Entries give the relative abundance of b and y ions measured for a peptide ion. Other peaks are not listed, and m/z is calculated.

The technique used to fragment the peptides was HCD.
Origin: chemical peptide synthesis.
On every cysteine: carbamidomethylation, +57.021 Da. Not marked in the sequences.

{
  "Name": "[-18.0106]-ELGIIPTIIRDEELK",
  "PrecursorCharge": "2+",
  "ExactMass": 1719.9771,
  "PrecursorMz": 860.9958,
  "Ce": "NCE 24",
  "Mz": [147.113, 260.197, 389.239, 395.229, 508.313, 518.282, 607.343, 663.885, 748.938, 789.410, 902.494, 1015.578, 1088.683, 1203.710, 1213.679, 1326.763, 1332.752, 1461.795, 1574.879],
  "intensity": [14, 24, 5, 72, 30, 12, 73, 31, 5, 6, 5, 3, 3, 10, 100, 9, 3, 19, 12],
  "annotation": ["y1", "y2", "y3", "b4", "b5", "y4", "y10++", "y11++", "y13++", "y6", "y7", "y8", "b10", "b11", "y10", "y11", "b12", "b13", "b14"]
}

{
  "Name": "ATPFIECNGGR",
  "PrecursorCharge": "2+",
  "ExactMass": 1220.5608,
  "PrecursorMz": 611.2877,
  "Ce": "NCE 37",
  "Mz": [173.092, 175.119, 270.145, 289.162, 403.205, 417.213, 525.245, 563.235, 692.278, 805.362, 952.431, 1049.483],
  "intensity": [9, 10, 2, 5, 8, 2, 12, 39, 79, 100, 68, 30],
  "annotation": ["b2", "y1", "b3", "y3", "y4", "b4", "y9++", "y5", "y6", "y7", "y8", "y9"]
}

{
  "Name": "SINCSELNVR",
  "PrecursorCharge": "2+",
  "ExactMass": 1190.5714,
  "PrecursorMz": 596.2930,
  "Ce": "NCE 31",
  "Mz": [175.119, 201.123, 274.187, 315.166, 388.230, 439.213, 475.197, 496.235, 501.314, 630.357, 717.389, 877.420, 991.463],
  "intensity": [13, 31, 9, 11, 19, 10, 4, 10, 26, 27, 79, 50, 100],
  "annotation": ["y1", "b2", "y2", "b3", "y3", "y7++", "b4", "y8++", "y4", "y5", "y6", "y7", "y8"]
}

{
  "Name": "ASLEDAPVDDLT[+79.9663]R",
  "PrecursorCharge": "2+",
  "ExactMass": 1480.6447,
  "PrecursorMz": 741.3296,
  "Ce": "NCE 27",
  "Mz": [159.076, 175.119, 272.160, 401.203, 448.200, 516.230, 584.244, 587.267, 662.295, 684.320, 699.271, 895.392, 966.429, 1081.456, 1210.499],
  "intensity": [3, 8, 3, 14, 4, 14, 5, 14, 7, 4, 9, 100, 26, 40, 14],
  "annotation": ["b2", "y1", "b3", "b4", "y7++", "b5", "y4", "b6", "y11++", "b7", "y5", "y7", "y8", "y9", "y10"]
}